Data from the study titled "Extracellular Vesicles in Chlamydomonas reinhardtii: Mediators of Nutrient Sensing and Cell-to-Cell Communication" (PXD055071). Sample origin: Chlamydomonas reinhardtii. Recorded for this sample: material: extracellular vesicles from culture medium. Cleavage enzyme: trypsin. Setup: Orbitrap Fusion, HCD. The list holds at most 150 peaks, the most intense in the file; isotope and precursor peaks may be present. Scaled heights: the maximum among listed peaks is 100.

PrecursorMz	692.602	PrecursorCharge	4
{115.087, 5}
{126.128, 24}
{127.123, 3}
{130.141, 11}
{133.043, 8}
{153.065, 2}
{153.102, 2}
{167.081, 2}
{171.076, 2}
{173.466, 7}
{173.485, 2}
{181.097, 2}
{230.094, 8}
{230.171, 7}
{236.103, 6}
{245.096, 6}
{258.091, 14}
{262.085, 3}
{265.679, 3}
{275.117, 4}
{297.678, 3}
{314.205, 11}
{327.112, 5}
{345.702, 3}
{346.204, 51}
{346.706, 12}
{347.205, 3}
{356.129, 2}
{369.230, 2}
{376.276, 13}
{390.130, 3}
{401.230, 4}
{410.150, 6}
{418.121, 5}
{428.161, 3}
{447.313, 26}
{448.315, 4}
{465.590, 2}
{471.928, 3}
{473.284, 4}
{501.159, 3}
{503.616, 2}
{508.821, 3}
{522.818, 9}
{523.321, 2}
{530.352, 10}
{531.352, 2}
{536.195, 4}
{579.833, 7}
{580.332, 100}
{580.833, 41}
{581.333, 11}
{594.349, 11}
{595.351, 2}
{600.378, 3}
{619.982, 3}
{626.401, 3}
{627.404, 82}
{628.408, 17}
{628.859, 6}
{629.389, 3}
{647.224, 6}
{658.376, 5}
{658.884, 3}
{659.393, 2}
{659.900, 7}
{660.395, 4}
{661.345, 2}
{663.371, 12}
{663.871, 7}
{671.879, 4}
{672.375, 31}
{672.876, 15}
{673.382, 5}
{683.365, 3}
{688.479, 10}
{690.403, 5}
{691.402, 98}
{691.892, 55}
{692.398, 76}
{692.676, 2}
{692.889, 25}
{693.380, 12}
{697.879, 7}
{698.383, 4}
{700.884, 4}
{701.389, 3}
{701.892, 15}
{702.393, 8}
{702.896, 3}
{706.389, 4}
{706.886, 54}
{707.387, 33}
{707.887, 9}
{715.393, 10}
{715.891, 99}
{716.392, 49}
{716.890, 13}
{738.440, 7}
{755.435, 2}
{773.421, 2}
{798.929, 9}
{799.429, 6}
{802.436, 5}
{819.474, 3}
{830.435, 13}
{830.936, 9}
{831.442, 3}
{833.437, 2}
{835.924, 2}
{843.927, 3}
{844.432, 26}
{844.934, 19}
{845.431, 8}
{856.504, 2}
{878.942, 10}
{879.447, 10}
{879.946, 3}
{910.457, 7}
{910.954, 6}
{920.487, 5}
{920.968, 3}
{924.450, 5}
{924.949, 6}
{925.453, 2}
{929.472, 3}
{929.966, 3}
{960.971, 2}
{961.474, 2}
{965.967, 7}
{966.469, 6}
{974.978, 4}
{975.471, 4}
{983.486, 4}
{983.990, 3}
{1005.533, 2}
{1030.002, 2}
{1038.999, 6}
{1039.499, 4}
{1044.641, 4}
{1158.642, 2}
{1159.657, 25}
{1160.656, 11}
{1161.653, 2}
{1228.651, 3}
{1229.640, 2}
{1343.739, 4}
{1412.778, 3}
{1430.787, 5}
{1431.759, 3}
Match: (tmt)-TK(tmt)PC(cam)VDPSSPC(cam)C(cam)TQPM(ox)AK(tmt)
Match confidence: 99%
Lower-ranked matches: none in contention
Mods: a TMT 6/10/11-plex tag on the N-terminus, a TMT 6/10/11-plex tag on K2, carbamidomethylation on C4, carbamidomethylation on C11, carbamidomethylation on C12, oxidation on M16 and a TMT 6/10/11-plex tag on K18; Formula: C107[13C]12H198N27[15N]3O36S4; Calculated monoisotopic mass: 2766.3782 Da; Intensity explained: 62%; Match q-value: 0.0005; Source protein: Pherophorin domain-containing protein (CHLRE_17g710300v5, A0A2K3CPL3); Species: Chlamydomonas reinhardtii; Precursor neutral mass: 2766.379 Da
Peak labels: 376.276 is y1 | 447.313 is y2 | 594.349 is y3 | 297.678 is y3²⁺ | 346.204 is y4²⁺ | 688.479 is b2 | 473.284 is b4²⁺ | 522.818 is b5²⁺ | 1159.657 is b6 | 580.332 is b6²⁺ | 628.859 is b7²⁺ | 1343.739 is b8 | 672.375 is b8²⁺ | 715.891 is b9²⁺ | 844.432 is b11²⁺ | 924.450 is b12²⁺ | 974.978 is b13²⁺ | 1038.999 is b14²⁺ | 530.352 is y3-CH4SO | 265.679 is y3-CH4SO²⁺ | 627.404 is y4-CH4SO | 314.205 is y4-CH4SO²⁺ | 802.436 is y5-NH3 | 663.371 is b8-H2O²⁺ | 706.886 is b9-H2O²⁺ | 835.924 is b11-NH3²⁺ | 965.967 is b13-H2O²⁺ | 1030.002 is b14-H2O²⁺ | 230.094 is internal-PC(cam)-CO | 245.096 is internal-PM(ox) | 258.091 is internal-PC(cam) | 262.085 is internal-C(cam)T | 418.121 is internal-PC(cam)C(cam) | 133.043 is immonium C(cam) | 230.171 is cleaved tag | 126.128 is reporter | 127.123 is reporter | 130.141 is reporter | 346.706 is y4²⁺ iso1 | 347.205 is y4²⁺ iso2 | 448.315 is y2 iso1 | 523.321 is b5²⁺ iso1 | 531.352 is y3-CH4SO iso1 | 580.833 is b6²⁺ iso1 | 581.333 is b6²⁺ iso2 | 595.351 is y3 iso1 | 628.408 is y4-CH4SO iso1 | 663.871 is b8-H2O²⁺ iso1 | 672.876 is b8²⁺ iso1 | 673.382 is b8²⁺ iso2 | 707.387 is b9-H2O²⁺ iso1 | 707.887 is b9-H2O²⁺ iso2 | 716.392 is b9²⁺ iso1 | 716.890 is b9²⁺ iso2 | 844.934 is b11²⁺ iso1 | 845.431 is b11²⁺ iso2 | 924.949 is b12²⁺ iso1 | 925.453 is b12²⁺ iso2 | 966.469 is b13-H2O²⁺ iso1 | 975.471 is b13²⁺ iso1 | 1039.499 is b14²⁺ iso1 | 1160.656 is b6 iso1 | 1161.653 is b6 iso2